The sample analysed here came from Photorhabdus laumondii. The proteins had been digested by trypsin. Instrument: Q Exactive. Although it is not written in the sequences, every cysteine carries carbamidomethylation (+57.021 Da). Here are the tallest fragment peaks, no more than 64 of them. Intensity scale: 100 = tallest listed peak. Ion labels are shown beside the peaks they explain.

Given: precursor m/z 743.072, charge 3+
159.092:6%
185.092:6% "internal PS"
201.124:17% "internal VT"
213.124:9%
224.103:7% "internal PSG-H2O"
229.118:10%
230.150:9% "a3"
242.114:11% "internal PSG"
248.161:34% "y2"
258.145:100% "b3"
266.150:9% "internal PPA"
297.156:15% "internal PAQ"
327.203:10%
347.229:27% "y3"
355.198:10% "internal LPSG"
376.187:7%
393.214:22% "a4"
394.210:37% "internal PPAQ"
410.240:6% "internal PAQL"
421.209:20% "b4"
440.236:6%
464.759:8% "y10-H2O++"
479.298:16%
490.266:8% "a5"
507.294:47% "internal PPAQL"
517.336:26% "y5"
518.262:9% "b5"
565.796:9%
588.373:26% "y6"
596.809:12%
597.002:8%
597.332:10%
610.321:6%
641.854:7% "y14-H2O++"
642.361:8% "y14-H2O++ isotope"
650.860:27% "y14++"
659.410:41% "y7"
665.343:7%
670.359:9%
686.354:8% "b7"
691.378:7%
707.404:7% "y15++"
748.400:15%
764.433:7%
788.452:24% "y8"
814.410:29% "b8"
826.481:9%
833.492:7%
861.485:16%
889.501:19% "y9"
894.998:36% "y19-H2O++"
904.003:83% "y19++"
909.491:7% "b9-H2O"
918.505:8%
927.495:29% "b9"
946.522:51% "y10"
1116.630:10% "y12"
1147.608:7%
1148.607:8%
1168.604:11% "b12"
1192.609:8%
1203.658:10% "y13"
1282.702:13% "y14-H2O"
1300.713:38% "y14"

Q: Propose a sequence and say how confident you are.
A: SGLYPPAQLPSGLGTEAAGIVTK
Estimated confidence: near certain, 99%
Runners-up: none close

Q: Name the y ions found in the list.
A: y2, y3, y5, y6, y7, y8, y9, y10, y12, y13, y14, y15 and y19.